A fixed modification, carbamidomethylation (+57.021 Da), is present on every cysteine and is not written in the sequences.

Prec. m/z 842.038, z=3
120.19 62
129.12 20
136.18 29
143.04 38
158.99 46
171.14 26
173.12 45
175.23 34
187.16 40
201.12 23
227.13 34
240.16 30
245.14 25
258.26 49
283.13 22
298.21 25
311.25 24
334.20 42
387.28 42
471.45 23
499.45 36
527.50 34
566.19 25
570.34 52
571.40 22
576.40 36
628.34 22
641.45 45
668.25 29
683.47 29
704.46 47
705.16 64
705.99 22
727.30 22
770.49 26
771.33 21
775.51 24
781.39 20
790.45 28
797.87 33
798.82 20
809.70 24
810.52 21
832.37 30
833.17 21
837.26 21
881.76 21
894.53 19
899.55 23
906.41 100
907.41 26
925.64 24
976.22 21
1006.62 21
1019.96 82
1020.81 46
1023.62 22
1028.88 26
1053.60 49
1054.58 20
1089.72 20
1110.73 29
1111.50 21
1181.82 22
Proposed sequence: DS(ph)PSSTAFPFPEAGPGEEAAGAPVR (prob. 50%); DSPSS(ph)TAFPFPEAGPGEEAAGAPVR (prob. 20%); DSPSST(ph)AFPFPEAGPGEEAAGAPVR (prob. 15%); DSPS(ph)STAFPFPEAGPGEEAAGAPVR (prob. 10%)
From protein: Formin-2 (FMN2, Q9NZ56); Residues: 316-340; Organism: Homo sapiens; Observed mass: 2523.092 Da
Fragment matches, assuming the first: 120.19 immonium F | 175.23 y1 | 283.13 b2 | 499.45 y5 | 527.50 y11^2 | 570.34 y6 | 571.40 y6 isotope | 628.34 b7-98 | 641.45 y7 | 704.46 y15^2 | 770.49 y8 | 809.70 p-98^3 | 899.55 y9 | 1053.60 y11 | 1054.58 y11 isotope | 1110.73 y12

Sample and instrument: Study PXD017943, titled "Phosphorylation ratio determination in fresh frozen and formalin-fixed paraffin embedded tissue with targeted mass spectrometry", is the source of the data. This one is from Homo sapiens. Conditions of this sample: material: fresh frozen brain tissue; clinical group: normal brain. Acquisition was done on Orbitrap Fusion Lumos. The fragment scans are low resolution (about ±0.5 m/z).